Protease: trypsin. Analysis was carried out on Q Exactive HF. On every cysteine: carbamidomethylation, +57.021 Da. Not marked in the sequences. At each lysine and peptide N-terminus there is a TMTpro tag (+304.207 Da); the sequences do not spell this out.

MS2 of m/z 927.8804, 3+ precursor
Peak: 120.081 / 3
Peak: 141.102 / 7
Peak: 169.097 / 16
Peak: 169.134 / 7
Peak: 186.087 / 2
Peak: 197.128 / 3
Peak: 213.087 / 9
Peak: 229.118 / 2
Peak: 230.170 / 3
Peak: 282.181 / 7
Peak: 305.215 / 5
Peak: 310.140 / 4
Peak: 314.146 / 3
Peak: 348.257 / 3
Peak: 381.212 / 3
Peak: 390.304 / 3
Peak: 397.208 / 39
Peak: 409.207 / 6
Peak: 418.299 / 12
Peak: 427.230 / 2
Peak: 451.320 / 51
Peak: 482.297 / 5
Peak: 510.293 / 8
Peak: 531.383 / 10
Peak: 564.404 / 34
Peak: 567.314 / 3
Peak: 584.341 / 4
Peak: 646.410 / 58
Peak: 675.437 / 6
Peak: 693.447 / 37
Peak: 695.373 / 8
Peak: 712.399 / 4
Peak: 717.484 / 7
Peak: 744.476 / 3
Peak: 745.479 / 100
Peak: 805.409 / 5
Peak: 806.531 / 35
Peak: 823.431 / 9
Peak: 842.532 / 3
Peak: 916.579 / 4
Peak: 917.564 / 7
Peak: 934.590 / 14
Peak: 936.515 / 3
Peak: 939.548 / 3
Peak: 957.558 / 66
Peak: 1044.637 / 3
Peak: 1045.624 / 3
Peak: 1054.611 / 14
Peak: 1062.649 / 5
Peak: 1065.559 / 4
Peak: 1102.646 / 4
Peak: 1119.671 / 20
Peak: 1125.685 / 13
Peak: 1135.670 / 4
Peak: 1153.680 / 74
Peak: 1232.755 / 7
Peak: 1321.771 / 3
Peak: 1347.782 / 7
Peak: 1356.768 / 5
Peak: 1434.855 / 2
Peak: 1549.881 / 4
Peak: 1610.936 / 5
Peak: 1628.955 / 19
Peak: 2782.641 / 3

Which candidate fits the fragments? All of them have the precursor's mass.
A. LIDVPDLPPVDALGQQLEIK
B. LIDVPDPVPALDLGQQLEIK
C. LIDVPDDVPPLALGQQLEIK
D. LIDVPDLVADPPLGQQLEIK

Best fit: B
Totals of matched b and y ions: 15 for A, 21 for B, 15 for C and 15 for D.

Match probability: 99%
Ions assigned:
451.320 y_1
564.404 y_2
693.447 y_3
806.531 y_4
934.590 y_5
1062.649 y_6
1119.671 y_7
1232.755 y_8
1347.782 y_9
1628.955 y_12
418.299 b_1
531.383 b_2
646.410 b_3
745.479 b_4
842.532 b_5
957.558 b_6
1054.611 b_7
1153.680 b_8
1321.771 b_10
1434.855 b_11
1549.881 b_12
675.437 y_3-H2O
916.579 y_5-H2O
917.564 y_5-NH3
1044.637 y_6-H2O
1045.624 y_6-NH3
1102.646 y_7-NH3
1610.936 y_12-H2O
939.548 b_6-H2O
1135.670 b_8-H2O
390.304 a_1
717.484 a_4
1125.685 a_8
141.102 internal PA-CO
169.097 internal PA
169.134 internal VP-CO
186.087 internal GQ
197.128 internal VP
213.087 internal PD
229.118 internal ID
282.181 internal PAL
310.140 internal PDP
314.146 internal GQQ
397.208 internal PALD
409.207 internal VPDP
427.230 internal LGQQ
510.293 internal PALDL
567.314 internal PALDLG
305.215 whole tag